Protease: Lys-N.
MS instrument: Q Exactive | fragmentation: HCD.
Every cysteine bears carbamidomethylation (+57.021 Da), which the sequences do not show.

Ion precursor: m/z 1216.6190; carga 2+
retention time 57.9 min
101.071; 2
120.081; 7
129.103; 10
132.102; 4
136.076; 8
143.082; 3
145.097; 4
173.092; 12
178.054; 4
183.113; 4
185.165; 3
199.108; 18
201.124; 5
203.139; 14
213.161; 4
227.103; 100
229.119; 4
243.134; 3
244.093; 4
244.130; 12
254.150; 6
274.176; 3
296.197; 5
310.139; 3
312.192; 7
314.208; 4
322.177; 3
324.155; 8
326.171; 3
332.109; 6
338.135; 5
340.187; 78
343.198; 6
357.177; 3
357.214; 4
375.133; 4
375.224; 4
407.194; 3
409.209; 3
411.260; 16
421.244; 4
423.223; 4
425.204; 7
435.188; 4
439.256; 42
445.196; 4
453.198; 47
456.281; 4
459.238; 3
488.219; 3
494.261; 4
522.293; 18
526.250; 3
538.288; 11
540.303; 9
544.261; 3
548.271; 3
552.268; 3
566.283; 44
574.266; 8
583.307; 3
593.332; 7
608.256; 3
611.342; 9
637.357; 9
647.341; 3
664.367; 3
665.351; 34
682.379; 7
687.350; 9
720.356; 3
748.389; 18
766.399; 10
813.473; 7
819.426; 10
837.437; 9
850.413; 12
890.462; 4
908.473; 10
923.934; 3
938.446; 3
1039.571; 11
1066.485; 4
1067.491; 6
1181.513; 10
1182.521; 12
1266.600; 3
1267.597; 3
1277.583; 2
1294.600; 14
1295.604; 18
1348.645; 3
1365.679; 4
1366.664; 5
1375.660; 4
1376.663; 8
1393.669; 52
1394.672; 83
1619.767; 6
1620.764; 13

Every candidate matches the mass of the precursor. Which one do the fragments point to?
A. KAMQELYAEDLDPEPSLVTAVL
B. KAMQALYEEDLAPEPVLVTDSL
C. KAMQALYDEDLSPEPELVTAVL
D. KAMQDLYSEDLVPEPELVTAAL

D; KAMQDLYSEDLVPEPELVTAAL. b and y ions matched to peaks: 2 for A, 2 for B, 2 for C and 15 for D.

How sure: very high
Peak labels: 1394.672 [b12+ isotope], 1393.669 [b12+], 1295.604 [b11+ isotope], 1294.600 [b11+], 203.139 [y2+], 850.413 [b7+], 1182.521 [b10+ isotope], 1039.571 [y10+], 1181.513 [b10+], 687.350 [b6+], 574.266 [b5+], 136.076 [immonium Y], 813.473 [y8+], 1619.767 [b14+], 183.113 [b2-NH3+], 375.224 [y4+], 1375.660 [b12-H2O+], 357.214 [y4-H2O+], 1365.679 [a12+], 132.102 [y1+], 1066.485 [b9+], 456.281 [y5-H2O+], 459.238 [b4+], 1267.597 [a11+ isotope], 1266.600 [a11+], 274.176 [y3+], 101.071 [immonium Q], 1277.583 [b11-NH3+]